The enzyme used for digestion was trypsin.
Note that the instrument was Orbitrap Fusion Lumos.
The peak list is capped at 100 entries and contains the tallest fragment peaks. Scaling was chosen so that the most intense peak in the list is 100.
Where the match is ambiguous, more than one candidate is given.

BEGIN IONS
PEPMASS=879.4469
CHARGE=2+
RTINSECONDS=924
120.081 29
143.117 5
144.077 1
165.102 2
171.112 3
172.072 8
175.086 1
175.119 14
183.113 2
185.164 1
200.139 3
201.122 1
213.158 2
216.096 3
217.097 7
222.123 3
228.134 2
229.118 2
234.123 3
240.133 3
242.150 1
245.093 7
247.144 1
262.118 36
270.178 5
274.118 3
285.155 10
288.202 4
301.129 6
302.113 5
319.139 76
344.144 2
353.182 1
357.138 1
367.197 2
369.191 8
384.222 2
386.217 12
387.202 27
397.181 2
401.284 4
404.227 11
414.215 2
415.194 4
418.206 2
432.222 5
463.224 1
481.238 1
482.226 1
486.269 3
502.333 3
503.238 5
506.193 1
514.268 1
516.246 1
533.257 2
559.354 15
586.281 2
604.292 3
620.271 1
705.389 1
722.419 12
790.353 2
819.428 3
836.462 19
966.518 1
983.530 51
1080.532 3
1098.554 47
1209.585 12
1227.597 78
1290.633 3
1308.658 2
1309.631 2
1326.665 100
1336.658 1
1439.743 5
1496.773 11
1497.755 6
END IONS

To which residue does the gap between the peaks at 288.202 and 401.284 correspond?
The match is leucine or isoleucine (L/I): gap 113.082, residue mass 113.084.

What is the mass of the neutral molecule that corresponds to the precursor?
1756.879 Da, i.e. (m/z − 1.00728) × 2.

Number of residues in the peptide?
15 residues in total.

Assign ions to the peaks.
175.119 (y1 +R), 288.202 (y2 +L), 401.284 (y3 +L), 502.333 (y4 +T), 559.354 (y5 +G), 722.419 (y6 +Y), 836.462 (y7 +N), 983.530 (y8 +F), 1098.554 (y9 +D), 1227.597 (y10 +E), 1326.665 (y11 +V), 1439.743 (y12 +I), 1496.773 (y13 +G), 262.118 (b2 +FN), 319.139 (b3 +G), 432.222 (b4 +I), 705.389 (y6-NH3), 819.428 (y7-NH3), 1209.585 (y10-H2O), 1308.658 (y11-H2O), 1309.631 (y11-NH3), 245.093 (b2-NH3), 301.129 (b3-H2O), 302.113 (b3-NH3), 414.215 (b4-H2O), 415.194 (b4-NH3), 514.268 (b5-NH3), 234.123 (a2), 404.227 (a4), 143.117 (int(GI-CO)), 144.077 (int(NG-CO)), 171.112 (int(GI)), 172.072 (int(NG)), 185.164 (int(IV-CO)), 201.122 (int(VE-CO)), 213.158 (int(IV)), 229.118 (int(VE)), 270.178 (int(GIV)), 285.155 (int(NGI)), 344.144 (int(VED)), 384.222 (int(NGIV)), 120.081 (Imm-F)

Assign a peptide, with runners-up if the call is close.
FNGIVEDFNYGTLLR (0.99)

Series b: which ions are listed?
b2, b3 and b4.

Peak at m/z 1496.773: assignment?
The ion y13 accounts for m/z 1496.773: the last 13 residues (GIVEDFNYGTLLR), charge 1+.

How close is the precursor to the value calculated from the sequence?
Against the calculated m/z of 879.4465, the error is +0.5 ppm.

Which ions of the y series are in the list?
y1, y2, y3, y4, y5, y6, y7, y8, y9, y10, y11, y12 and y13.